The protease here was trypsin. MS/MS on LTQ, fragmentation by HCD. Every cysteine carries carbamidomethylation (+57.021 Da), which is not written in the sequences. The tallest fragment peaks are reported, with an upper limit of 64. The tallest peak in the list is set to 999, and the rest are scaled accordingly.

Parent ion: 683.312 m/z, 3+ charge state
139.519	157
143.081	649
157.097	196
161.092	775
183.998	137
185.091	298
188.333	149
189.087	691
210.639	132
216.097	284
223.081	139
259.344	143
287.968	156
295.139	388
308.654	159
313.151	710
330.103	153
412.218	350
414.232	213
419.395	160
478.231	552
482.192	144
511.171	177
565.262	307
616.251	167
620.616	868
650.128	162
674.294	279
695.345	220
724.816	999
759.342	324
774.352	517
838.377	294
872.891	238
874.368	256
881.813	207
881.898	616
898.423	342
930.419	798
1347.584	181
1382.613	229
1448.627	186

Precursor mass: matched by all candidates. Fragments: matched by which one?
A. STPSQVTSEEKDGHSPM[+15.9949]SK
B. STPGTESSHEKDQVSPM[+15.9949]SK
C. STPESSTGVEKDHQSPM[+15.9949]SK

Answer: A (STPSQVTSEEKDGHSPM[+15.9949]SK). Matched b and y fragment ions: 13 for A, 5 for B and 5 for C.

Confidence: 99%
Explained peaks:
157.097: internal PS-CO
161.092: a2
185.091: internal PS
189.087: b2
216.097: internal SQ
295.139: internal PSQ-H2O
313.151: internal PSQ
412.218: internal PSQV
414.232: y4-CH4SO
478.231: y4
565.262: y5
620.616: y17^3
674.294: y12^2
695.345: y7-CH4SO
724.816: y13^2
759.342: y7
774.352: y14^2
838.377: y15^2
872.891: y16-H2O^2
874.368: y8
881.898: y16^2
898.423: y17-CH4SO^2
930.419: y17^2
1347.584: y12
1448.627: y13